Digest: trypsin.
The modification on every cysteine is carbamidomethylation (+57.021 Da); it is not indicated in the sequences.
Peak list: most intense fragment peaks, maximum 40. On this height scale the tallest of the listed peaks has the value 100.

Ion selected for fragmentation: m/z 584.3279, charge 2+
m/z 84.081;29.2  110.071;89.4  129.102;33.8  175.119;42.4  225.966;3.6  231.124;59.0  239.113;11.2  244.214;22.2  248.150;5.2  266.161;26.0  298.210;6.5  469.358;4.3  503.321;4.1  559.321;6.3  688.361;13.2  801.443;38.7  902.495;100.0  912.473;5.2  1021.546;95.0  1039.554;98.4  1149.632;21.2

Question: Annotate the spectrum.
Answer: 175.119 -> y1 +R; 559.321 -> y5; 688.361 -> y6 +E; 801.443 -> y7 +I; 902.495 -> y8 +T; 1039.554 -> y9 +H; 266.161 -> b2 +KH; 1021.546 -> y9-H2O; 248.150 -> b2-H2O; 239.113 -> internal-HT; 84.081 -> immonium K-NH3; 110.071 -> immonium H

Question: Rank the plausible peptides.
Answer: KHTIEAVVDR, confident